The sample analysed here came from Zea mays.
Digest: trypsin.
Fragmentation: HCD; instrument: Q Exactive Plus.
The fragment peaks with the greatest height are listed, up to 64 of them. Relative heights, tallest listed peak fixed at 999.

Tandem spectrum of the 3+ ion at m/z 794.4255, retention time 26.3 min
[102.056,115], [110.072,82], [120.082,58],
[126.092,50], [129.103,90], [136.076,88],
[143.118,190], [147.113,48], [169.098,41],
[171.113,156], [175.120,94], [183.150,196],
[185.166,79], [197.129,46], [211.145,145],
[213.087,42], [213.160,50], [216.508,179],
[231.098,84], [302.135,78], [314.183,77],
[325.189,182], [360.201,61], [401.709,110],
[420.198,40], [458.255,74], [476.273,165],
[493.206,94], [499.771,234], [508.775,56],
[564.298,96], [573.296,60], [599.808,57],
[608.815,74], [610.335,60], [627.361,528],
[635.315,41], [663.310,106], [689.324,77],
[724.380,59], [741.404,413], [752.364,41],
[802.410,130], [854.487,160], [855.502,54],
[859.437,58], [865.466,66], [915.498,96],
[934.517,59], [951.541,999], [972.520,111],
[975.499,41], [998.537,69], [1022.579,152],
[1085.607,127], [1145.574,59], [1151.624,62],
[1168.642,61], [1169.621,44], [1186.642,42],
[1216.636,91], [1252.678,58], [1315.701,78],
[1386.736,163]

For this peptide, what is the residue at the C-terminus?
Arginine [R].

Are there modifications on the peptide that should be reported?
Yes, namely malonylation on K18.

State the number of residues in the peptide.
Number of residues: 21.

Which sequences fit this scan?
VAPEEHPVLLTEAPLNPK(mal)ANR
P(correct): 99%

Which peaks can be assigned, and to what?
[(102.056, "imm. E"), (110.072, "imm. H"), (143.118, "a2"), (171.113, "b2"), (175.120, "y1"), (360.201, "y3"), (635.315, "a6"), (663.310, "b6"), (859.437, "b8"), (972.520, "b9"), (1085.607, "b10"), (1168.642, "b11-H2O"), (1315.701, "b12"), (1386.736, "b13")]

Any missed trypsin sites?
None present.